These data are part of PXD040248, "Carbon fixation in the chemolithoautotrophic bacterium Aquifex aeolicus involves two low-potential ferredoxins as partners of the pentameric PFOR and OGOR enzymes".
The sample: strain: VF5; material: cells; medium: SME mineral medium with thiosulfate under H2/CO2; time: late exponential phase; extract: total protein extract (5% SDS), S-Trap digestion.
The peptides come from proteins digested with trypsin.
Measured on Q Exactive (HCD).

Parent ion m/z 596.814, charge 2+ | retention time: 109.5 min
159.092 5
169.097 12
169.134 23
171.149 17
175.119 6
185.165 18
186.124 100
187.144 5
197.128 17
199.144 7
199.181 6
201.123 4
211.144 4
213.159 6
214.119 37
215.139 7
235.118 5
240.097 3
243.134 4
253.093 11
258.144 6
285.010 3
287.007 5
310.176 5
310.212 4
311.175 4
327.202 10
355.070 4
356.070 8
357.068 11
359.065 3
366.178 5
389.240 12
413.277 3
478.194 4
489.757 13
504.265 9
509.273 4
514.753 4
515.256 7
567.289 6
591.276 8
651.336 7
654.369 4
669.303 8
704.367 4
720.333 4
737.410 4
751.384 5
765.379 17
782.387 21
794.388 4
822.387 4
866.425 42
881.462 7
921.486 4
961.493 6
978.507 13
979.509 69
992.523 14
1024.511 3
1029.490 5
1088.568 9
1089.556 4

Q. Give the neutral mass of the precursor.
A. Result 1191.613 Da; calc: (m/z − 1.00728) × 2.

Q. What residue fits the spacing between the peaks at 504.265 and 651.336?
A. The spacing of 147.071 matches phenylalanine (F), whose residue mass is 147.068.

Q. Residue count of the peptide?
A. 10 residues long.

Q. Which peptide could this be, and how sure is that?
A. NVLTNFDLEK
Assignment confidence: 99%

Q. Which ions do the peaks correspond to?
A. 389.240 (y3), 504.265 (y4), 651.336 (y5), 765.379 (y6), 866.425 (y7), 979.509 (y8), 214.119 (b2), 327.202 (b3), 258.144 (y2-H2O), 961.493 (y8-H2O), 310.176 (b3-NH3), 1029.490 (b9-NH3), 186.124 (a2), 185.165 (int(VL-CO)), 187.144 (int(LT-CO)), 197.128 (int(LT-H2O)), 213.159 (int(VL)), 215.139 (int(LT)), 243.134 (int(LE)), 478.194 (int(TNFD))

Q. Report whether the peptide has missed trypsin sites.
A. No missed sites.

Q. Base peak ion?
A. For m/z 186.124, the assignment is a2: the first 2 residues (NV), charge 1+, minus CO.